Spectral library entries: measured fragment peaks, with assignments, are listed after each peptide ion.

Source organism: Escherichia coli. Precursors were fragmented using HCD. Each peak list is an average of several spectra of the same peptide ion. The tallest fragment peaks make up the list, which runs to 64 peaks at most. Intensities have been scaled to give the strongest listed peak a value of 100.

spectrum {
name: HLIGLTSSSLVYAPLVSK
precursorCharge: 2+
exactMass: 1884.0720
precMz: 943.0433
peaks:
> 120.08,6
> 129.10,10 <y1-H2O>
> 130.09,4 <y1-NH3>
> 136.08,12 <Y immonium>
> 138.07,6
> 147.11,7 <y1>
> 173.13,4 <internal-SL-CO>
> 175.12,5
> 178.13,10
> 183.15,8 <internal-PL-CO>
> 201.12,7 <internal-SL>
> 211.14,18 <internal-PL>
> 212.10,6
> 216.13,5 <y2-H2O>
> 223.16,67 <a2>
> 234.15,22 <y2>
> 251.15,100 <b2>
> 282.18,4 <internal-APL>
> 285.12,4
> 310.21,12 <internal-PLV>
> 333.21,17 <y3>
> 346.22,44 <b3-H2O>
> 364.23,22 <b3>
> 369.22,7
> 397.24,5 <internal-PLVS>
> 421.26,14 <b4>
> 496.28,7 <b10-H2O²⁺>
> 506.35,9 <a5>
> 525.34,4 <y5-H2O>
> 534.34,14 <b5>
> 543.35,69 <y5>
> 554.82,9 <b11²⁺>
> 614.39,22 <y6>
> 617.38,5 <b6-H2O>
> 635.39,6 <b6>
> 636.36,4 <b12²⁺>
> 671.87,4 <b13²⁺>
> 777.45,18 <y7>
> 852.37,6
> 876.52,7 <y8>
> 878.46,6
> 896.48,5 <b9>
> 934.04,4 <prec-H2O²⁺>
> 934.53,6 <prec-NH3²⁺>
> 967.40,5
> 991.56,7 <b10-H2O>
> 1003.98,5
> 1004.47,10
> 1009.57,10 <b10>
> 1054.50,5
> 1070.00,6
> 1108.64,19 <b11>
> 1126.54,5
> 1163.66,4 <y11>
> 1169.53,4
> 1205.57,6
> 1210.52,8
> 1250.70,10 <y12>
> 1271.70,10 <b12>
> 1311.57,5
> 1342.73,22 <b13>
> 1351.75,13 <y13>
> 1521.86,14 <y15>
> 1634.93,19 <y16>
}
Confidence: 0.99

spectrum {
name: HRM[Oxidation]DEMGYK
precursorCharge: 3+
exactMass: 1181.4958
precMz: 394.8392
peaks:
> 84.04,9 <E-H2O immonium>
> 84.08,81 <K-NH3 immonium>
> 86.10,16
> 100.09,2
> 101.07,5
> 102.06,6 <E immonium>
> 104.05,16 <M immonium>
> 110.07,60 <H immonium>
> 112.09,3 <R-NH3 immonium>
> 113.06,2
> 115.09,6
> 119.05,3
> 120.08,3
> 129.10,58 <y1-H2O>
> 130.09,47 <y1-NH3>
> 133.59,10
> 136.06,2
> 136.08,100 <Y immonium>
> 143.08,4
> 143.12,19
> 147.11,34 <y1>
> 147.59,7 <b2²⁺>
> 157.13,3
> 158.09,2
> 171.11,7
> 175.11,2
> 175.12,17
> 193.10,7
> 195.09,3
> 209.12,5
> 210.63,4
> 219.61,5
> 246.62,31
> 258.14,3
> 277.14,3 <b2-NH3>
> 278.62,21 <b4²⁺>
> 294.17,4 <b2>
> 297.14,5
> 310.18,5 <y2>
> 311.14,11
> 329.14,5
> 338.66,4
> 343.14,18 <b5²⁺>
> 367.20,10 <y3>
> 367.50,2
> 370.66,4
> 373.22,8
> 373.51,28 <prec-CH4SO³⁺>
> 376.66,5
> 405.17,19
> 408.66,4 <b6²⁺>
> 437.17,13 <b7²⁺>
> 472.71,4
> 491.23,10
> 498.24,5 <y4>
> 504.70,2
> 556.23,2 <b4>
> 621.27,8 <b5-CH4SO>
> 627.28,3 <y5>
> 685.27,5 <b5>
> 718.36,3
> 781.34,5
> 809.34,23 <b7-CH4SO>
> 873.33,8 <b7>
}
Confidence: 0.99

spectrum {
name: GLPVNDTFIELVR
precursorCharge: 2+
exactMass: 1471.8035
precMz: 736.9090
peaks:
> 115.09,2
> 120.08,10 <F immonium>
> 122.95,3
> 129.10,7
> 136.08,7
> 143.12,23 <a2>
> 158.09,3 <y1-NH3>
> 169.13,100 <internal-PV-CO>
> 171.11,6 <b2>
> 175.12,21 <y1>
> 197.13,39 <internal-PV>
> 211.14,5 <internal-LP>
> 214.12,2 <internal-VN>
> 214.15,2
> 230.08,3 <internal-ND>
> 257.16,3 <y2-NH3>
> 268.17,10 <b3>
> 274.19,5 <y2>
> 311.17,14 <internal-PVN>
> 331.12,2 <internal-NDT>
> 387.27,10 <y3>
> 426.20,14 <internal-PVND>
> 460.18,3
> 509.23,2
> 516.31,12 <y4>
> 527.25,3 <internal-PVNDT>
> 629.40,14 <y5>
> 643.34,3 <y11-NH3²⁺>
> 651.86,12 <y11²⁺>
> 674.31,2 <internal-PVNDTF>
> 776.47,19 <y6>
> 877.51,29 <y7>
> 974.53,2 <y8-H2O>
> 992.54,21 <y8>
> 1088.57,4 <y9-H2O>
> 1089.56,7 <y9-NH3>
> 1106.58,80 <y9>
> 1117.55,4
> 1188.63,3 <y10-NH3>
> 1205.65,24 <y10>
> 1216.62,3
> 1302.71,13 <y11>
}
Confidence: 0.99